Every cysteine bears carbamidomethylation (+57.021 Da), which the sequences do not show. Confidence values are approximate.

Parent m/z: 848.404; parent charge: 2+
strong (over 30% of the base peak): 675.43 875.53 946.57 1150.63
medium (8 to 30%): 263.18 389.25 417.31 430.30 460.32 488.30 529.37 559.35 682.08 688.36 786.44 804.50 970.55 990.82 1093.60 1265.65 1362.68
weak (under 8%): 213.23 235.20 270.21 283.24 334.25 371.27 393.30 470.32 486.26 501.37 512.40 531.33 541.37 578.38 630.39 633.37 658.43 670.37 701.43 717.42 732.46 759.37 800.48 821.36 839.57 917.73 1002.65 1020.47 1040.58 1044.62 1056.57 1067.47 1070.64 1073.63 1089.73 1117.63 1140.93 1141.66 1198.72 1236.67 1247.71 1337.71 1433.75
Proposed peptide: FDAPDGFAAEPGQFVK (prob. 0.99)
Matched intensity: 62%; Cleavages seen: 11 of 15; Neutral mass: 1694.793 Da
Marked peaks:
- y3, 393.30
- y5, 578.38
- y6, 675.43
- y7, 804.50
- y8, 875.53
- y9, 946.57
- y10, 1093.60
- y11, 1150.63
- y12, 1265.65
- y12(2+), 633.37
- y13, 1362.68
- y13(2+), 682.08
- y14, 1433.75
- y14(2+), 717.42
- b2, 263.18
- b3, 334.25
- b8, 821.36
- y6-NH3, 658.43
- y7-H2O, 786.44
- y12-H2O, 1247.71
- b7-H2O, 732.46
- a2, 235.20
- prec-H2O(2+), 839.57

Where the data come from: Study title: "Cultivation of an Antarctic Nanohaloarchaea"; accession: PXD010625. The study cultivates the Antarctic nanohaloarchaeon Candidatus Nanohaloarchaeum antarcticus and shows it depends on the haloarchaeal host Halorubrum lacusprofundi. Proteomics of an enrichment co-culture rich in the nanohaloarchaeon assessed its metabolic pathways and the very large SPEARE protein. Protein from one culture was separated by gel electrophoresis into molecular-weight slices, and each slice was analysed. Conditions of this sample: run type: fraction series; organism: Candidatus Nanohaloarchaeum antarcticus with Halorubrum lacusprofundi (enrichment co-culture); material: cells (whole cell protein extract); extract: SDS-PAGE gel slice, in-gel trypsin digest; fraction: gel slice below 52 kDa. Peptides were produced with trypsin as the protease. The measurements were made on Orbitrap Fusion Lumos. Fragments were measured at unit resolution, so match them within 0.5 m/z.